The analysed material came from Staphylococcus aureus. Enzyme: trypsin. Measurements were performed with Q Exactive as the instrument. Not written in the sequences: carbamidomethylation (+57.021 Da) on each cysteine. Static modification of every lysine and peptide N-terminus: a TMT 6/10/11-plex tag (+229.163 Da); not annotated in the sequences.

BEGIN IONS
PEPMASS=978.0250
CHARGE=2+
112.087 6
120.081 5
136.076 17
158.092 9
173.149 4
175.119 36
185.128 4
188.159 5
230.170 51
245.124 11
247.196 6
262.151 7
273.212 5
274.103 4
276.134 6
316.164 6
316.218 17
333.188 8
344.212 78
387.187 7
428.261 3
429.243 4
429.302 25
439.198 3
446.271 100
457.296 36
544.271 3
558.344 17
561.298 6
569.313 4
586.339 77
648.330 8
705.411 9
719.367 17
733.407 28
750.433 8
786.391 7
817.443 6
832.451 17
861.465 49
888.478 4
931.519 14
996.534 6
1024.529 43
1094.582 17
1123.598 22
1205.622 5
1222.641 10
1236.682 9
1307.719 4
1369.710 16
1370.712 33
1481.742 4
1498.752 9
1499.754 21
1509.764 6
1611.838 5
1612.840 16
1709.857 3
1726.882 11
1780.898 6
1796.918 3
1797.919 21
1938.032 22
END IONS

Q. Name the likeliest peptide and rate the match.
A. NLEFQYVIASDLASR, probability 0.99

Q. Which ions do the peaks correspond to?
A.
imm. R-NH3	112.09
imm. F	120.08
imm. Y	136.08
y1-NH3	158.09
y1	175.12
internal IA	185.13
whole tag	230.17
y2-NH3	245.12
y2	262.15
internal ASD	274.10
internal FQ	276.13
y3-NH3	316.16
a1	316.22
y3	333.19
b1	344.21
internal IASD	387.19
y4-H2O	428.26
y4-NH3	429.24
a2	429.30
internal FQY	439.20
y4	446.27
b2	457.30
y5-NH3	544.27
a3	558.34
y5	561.30
b3-NH3	569.31
b3	586.34
y6	648.33
a4	705.41
y7	719.37
b4	733.41
y8	832.45
b5	861.47
y9	931.52
a6	996.53
b6	1024.53
y10	1094.58
b7	1123.60
y11-NH3	1205.62
y11	1222.64
b8	1236.68
b9	1307.72
y12	1369.71
y13	1498.75
b11	1509.76
y14	1611.84